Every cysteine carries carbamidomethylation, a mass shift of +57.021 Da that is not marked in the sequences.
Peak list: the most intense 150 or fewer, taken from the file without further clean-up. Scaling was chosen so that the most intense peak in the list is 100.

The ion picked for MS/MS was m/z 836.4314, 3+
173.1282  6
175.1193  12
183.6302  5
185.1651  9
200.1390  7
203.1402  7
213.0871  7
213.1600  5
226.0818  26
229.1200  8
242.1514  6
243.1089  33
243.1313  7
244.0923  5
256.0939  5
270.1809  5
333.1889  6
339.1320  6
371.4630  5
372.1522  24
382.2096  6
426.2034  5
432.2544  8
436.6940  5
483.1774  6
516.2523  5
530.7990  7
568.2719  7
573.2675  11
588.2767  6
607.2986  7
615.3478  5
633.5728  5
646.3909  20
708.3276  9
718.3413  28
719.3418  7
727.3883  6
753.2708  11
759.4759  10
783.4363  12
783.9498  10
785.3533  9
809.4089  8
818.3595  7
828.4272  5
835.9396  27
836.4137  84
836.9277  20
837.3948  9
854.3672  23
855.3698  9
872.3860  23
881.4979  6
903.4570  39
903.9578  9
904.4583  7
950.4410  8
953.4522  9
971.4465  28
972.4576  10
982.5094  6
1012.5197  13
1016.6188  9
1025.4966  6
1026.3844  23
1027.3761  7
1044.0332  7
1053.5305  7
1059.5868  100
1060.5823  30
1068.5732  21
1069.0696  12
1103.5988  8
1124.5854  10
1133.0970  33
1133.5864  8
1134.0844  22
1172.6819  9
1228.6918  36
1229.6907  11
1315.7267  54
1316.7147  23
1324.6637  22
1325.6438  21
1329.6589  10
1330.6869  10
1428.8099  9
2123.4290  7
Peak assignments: 175.12 = y1, 226.08 = b2-NH3, 243.11 = b2, 270.18 = int. IVG, 333.19 = y3, 372.15 = b3, 432.25 = y4, 588.28 = b10-NH3++, 646.39 = y6, 759.48 = y7, 783.44 = y15++, 818.36 = b15++, 1016.62 = y10, 1068.57 = y20++, 1069.07 = y20++ iso1, 1124.59 = y21-NH3++, 1133.10 = y21++, 1228.69 = y12, 1229.69 = y12 iso1, 1315.73 = y13, 1428.81 = y14
Sequences that fit:
1) NQELEDNVHISPN(+0.98)GSIITIVGTR: near certain, 99%
Modifications: deamidation on N13; Formula: C106H175N31O39; Calculated mass: 2506.2663 Da; Precursor mass error: +2.4 ppm; Matched intensity: 29%; Bonds covered: 13 of 22; Source protein: Basement membrane-specific heparan sulfate proteoglycan core protein (HSPG2, P98160); Protein positions: 3060-3082; Protein's organism: Homo sapiens

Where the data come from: Species of origin: Homo sapiens. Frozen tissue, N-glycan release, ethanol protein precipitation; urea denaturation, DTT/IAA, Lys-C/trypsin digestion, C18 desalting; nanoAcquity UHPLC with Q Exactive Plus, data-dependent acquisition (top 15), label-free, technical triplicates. Sample details: material: lung tissue; clinical group: adjacent non-malignant lung tissue; method: nanoLC-MS/MS, Q Exactive Plus, data-dependent, label-free. The proteins were cleaved with trypsin. Dissociation method: HCD.